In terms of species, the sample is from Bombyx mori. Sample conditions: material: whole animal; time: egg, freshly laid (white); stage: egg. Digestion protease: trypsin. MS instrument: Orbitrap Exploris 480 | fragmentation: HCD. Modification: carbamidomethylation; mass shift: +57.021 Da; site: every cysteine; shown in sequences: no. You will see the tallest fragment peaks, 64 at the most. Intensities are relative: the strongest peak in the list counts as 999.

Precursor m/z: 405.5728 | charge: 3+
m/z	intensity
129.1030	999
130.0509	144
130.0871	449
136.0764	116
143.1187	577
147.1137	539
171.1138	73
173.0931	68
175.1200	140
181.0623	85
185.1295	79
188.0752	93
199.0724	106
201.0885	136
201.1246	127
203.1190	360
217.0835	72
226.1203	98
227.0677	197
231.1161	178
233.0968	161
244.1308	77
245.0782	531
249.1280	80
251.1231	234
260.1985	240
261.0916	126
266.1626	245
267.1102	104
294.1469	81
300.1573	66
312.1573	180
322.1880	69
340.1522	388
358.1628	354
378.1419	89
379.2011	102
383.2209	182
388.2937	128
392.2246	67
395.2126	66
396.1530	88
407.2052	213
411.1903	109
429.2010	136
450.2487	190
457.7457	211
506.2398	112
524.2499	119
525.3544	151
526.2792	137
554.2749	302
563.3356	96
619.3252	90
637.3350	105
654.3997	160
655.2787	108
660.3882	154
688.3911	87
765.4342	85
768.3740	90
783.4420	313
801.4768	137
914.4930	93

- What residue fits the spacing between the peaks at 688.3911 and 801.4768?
  Delta = 113.0857; match: leucine or isoleucine (L/I) (residue mass 113.0841).

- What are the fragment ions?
  147.1137 y1; 260.1985 y2; 688.3911 y6; 801.4768 y7; 171.1138 b2; 129.1030 y1-H2O; 130.0871 y1-NH3; 143.1187 a2

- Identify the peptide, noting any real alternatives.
    GLDKLEDLALK (confidence 98%)